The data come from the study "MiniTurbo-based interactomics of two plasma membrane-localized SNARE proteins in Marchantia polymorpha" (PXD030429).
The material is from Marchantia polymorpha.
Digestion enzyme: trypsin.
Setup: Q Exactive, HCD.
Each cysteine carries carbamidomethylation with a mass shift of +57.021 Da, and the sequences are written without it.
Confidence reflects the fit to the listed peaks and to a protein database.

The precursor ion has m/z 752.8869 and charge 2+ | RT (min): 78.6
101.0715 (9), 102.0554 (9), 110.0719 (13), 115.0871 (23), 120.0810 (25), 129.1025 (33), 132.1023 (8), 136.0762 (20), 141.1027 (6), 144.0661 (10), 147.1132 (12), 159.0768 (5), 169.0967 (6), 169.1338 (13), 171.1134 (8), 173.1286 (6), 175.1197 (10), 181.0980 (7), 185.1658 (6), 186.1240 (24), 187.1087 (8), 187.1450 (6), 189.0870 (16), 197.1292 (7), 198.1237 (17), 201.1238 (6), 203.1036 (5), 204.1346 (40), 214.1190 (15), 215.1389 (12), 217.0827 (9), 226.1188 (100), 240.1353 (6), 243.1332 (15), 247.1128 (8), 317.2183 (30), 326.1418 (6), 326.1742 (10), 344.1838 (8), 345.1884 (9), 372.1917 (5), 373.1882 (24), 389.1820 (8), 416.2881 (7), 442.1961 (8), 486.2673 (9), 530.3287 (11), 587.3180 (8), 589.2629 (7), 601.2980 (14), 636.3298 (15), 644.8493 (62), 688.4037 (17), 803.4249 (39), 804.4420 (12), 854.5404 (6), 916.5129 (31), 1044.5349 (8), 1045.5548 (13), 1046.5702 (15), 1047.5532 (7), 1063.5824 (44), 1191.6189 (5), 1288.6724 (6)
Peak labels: 147.1132 [y1 +K], 204.1346 [y2 +G], 317.2183 [y3 +L], 416.2881 [y4 +V], 530.3287 [y5 +N], 688.4037 [y7 +SA], 803.4249 [y8 +D], 916.5129 [y9 +L], 1063.5824 [y10 +F], 644.8493 [y12++ +PQ], 217.0827 [b2 +DT], 442.1961 [b4 +PQ], 589.2629 [b5 +F], 129.1025 [y1-H2O], 186.1240 [y2-H2O], 187.1087 [y2-NH3], 587.3180 [y11-H2O++], 636.3298 [y12-NH3++], 189.0870 [a2], 159.0768 [SA internal], 171.1134 [LG internal], 198.1237 [PQ-CO internal], 214.1190 [NV internal], 226.1188 [PQ internal], 372.1917 [SANV internal], 373.1882 [PQF internal], 601.2980 [PQFLD internal], 101.0715 [Imm-Q], 120.0810 [Imm-F]
Call: DTPQFLDSANVLGK
Chance of being right: 99%
Could also be: -
Mods: none | Precursor mass error: +1.5 ppm | Matched intensity: 66% | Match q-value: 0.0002 | Protein: Methyltransferase (AXG93_3791s1070, A0A176WNM5) | Protein positions: 581-594 | Taxon: Marchantia polymorpha | Order not shown by the fragments: D1-T2, P3-Q4, S8-A9